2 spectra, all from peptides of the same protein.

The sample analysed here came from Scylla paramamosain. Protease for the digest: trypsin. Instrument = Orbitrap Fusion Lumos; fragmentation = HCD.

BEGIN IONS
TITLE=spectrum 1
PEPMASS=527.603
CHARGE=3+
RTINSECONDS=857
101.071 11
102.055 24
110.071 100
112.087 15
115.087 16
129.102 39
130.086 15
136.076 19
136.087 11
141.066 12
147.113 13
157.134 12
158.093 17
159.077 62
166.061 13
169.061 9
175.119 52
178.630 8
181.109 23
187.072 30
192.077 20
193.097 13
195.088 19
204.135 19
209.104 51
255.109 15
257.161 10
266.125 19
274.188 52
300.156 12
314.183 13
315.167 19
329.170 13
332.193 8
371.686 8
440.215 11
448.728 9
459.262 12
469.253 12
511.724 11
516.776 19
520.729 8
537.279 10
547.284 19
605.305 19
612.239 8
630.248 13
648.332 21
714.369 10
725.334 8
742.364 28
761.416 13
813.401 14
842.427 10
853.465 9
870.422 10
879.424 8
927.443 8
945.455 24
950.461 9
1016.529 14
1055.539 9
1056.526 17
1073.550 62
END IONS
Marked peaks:
immonium Q 101.07
immonium H 110.07
immonium R-NH3 112.09
y1-H2O 129.10
y1-NH3 130.09
immonium Y 136.08
y1 147.11
a2 159.08
b2-H2O 169.06
b2 187.07
y2 204.14
internal-AHG 266.13
b3 300.16
y3-H2O 314.18
y3-NH3 315.17
y3 332.19
y4 469.25
y9++ 537.28
y7 853.47
y8 1016.53
y9-H2O 1055.54
y9-NH3 1056.53
y9 1073.55
Potential peptides:
* DAIAHGYIRDHQGK [99%]

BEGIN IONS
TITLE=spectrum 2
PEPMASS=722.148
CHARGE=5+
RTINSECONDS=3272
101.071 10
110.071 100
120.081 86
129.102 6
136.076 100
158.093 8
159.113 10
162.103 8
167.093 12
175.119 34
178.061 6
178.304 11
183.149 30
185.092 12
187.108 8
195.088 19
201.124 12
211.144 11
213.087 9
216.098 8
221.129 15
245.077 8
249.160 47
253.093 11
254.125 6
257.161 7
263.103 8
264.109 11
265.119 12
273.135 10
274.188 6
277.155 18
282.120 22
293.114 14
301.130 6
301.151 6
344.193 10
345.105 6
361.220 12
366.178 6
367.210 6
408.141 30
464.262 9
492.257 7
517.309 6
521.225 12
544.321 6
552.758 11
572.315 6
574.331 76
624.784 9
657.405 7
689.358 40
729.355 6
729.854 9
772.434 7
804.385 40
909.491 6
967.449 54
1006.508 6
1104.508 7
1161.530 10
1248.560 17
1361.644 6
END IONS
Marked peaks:
immonium Q 101.07
immonium H 110.07
immonium F 120.08
immonium Y 136.08
y1-NH3 158.09
internal-VS-CO 159.11
internal-GH-CO 167.09
y1 175.12
internal-PL-CO 183.15
internal-DP-CO 185.09
internal-VS 187.11
internal-GH 195.09
internal-SL 201.12
internal-PL 211.14
internal-DP 213.09
internal-QS 216.10
internal-ED 245.08
a2 249.16
internal-HD 253.09
y2-NH3 257.16
internal-FD 263.10
internal-SGH-H2O 264.11
internal-YE-CO 265.12
internal-HY-CO 273.14
y2 274.19
b2 277.16
internal-SGH 282.12
internal-YE 293.11
internal-HY 301.13
internal-GGVS 301.15
y3-NH3 344.19
internal-DDGG 345.11
y3 361.22
internal-DIH 366.18
internal-YED 408.14
internal-PLSGH 492.26
y5 517.31
b4 521.23
y10++ 552.76
y6 574.33
y12++ 624.78
y7 689.36
b12++ 729.36
y14++ 729.85
y8 804.39
y9 967.45
y10 1104.51
y11 1161.53
y12 1248.56
y13 1361.64
Potential peptides:
* IYEDIHDSRLQSLSQTFDPLSGHYDDGGVSVR [99%]

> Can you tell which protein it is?
Tyrosinase copper-binding domain-containing protein (O3P69_015327, A0AAW0T520).

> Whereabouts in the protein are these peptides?
IYEDIHDSRLQSLSQTFDPLSGHYDDGGVSVR (39-70), DAIAHGYIRDHQGK (315-328).

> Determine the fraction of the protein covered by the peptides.
Sequence coverage: 46/668 residues, 7%.